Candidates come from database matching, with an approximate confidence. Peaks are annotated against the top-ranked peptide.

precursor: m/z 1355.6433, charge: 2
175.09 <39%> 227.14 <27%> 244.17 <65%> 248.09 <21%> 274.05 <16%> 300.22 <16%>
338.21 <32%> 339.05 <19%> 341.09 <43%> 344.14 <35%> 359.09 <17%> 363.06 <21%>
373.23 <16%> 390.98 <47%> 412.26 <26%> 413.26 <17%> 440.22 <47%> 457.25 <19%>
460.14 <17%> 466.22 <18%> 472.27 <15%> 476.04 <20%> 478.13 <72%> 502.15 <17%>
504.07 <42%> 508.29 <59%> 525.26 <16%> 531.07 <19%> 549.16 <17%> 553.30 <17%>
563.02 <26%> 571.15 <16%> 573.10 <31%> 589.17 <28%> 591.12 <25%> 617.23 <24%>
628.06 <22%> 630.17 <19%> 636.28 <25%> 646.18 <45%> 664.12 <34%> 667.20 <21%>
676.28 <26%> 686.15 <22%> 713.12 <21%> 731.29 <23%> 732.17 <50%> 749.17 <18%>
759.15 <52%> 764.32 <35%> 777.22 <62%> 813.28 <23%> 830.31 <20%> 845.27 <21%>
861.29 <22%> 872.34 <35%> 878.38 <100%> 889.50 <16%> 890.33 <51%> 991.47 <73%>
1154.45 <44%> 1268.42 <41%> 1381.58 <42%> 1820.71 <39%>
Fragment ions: 175.09 = y1; 274.05 = b3; 338.21 = y2; 508.29 = y4; 531.07 = b5-H2O; 549.16 = b5; 636.28 = y5; 646.18 = b6-H2O; 664.12 = b6; 749.17 = a7; 759.15 = b7-H2O; 764.32 = y6; 777.22 = b7; 861.29 = y7-NH3; 872.34 = b8-H2O; 878.38 = y7; 890.33 = b8; 991.47 = y8; 1154.45 = y9; 1268.42 = y10; 1381.58 = y11; 1820.71 = y15
Call: GESC(cam)DDLLPENVLNYINQQGLYR
Reliability: 0.99
Formula: C116H180N32O41S | Calculated mass: 2709.2704 Da | Matched intensity: 45% | Bonds covered: 15 of 22 | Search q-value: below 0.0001 | Measured neutral mass: 2709.272 Da

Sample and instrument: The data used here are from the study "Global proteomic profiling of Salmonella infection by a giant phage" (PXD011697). The sample material stems from Salmonella phage SPN3US. Recorded for this sample: material: cells; medium: M9CA medium with glucose. Digestion enzyme: trypsin. Instrument for these spectra: Orbitrap Fusion Lumos. Low-resolution MS/MS; allow 0.5 m/z on fragment masses.